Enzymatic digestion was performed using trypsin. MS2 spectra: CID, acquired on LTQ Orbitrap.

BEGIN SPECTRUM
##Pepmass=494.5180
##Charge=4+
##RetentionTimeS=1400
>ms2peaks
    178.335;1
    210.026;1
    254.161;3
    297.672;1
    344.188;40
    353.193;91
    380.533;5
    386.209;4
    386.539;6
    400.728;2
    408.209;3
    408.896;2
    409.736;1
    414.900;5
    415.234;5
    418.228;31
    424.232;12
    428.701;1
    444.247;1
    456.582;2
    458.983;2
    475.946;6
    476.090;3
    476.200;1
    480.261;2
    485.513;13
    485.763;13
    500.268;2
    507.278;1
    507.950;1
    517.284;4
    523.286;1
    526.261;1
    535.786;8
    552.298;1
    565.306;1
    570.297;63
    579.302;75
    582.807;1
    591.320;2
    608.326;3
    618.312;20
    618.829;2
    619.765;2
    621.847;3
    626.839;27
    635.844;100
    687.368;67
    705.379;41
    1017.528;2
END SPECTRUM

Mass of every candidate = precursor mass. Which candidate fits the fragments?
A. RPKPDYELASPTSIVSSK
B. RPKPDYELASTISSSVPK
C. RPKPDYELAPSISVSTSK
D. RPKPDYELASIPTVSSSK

Candidate D: RPKPDYELASIPTVSSSK. Count the b and y ions that match: 8 for A, 7 for B, 6 for C and 17 for D.

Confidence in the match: 0.99
Fragment matches: {"b2": 254.161, "b5 2+": 297.672, "y7-H2O 2+": 344.188, "y7 2+": 353.193, "b10 3+": 386.539, "y8-H2O 2+": 400.728, "y4": 408.209, "y8 2+": 409.736, "b11 3+": 424.232, "y9-H2O 2+": 444.247, "b12 3+": 456.582, "y10-NH3 2+": 480.261, "b8 2+": 500.268, "y5": 507.278, "b14 3+": 523.286, "b9 2+": 535.786, "b15 3+": 552.298, "b10-H2O 2+": 570.297, "b10 2+": 579.302, "y6": 608.326, "b11-H2O 2+": 626.839, "b11 2+": 635.844, "y7-H2O": 687.368, "y7": 705.379}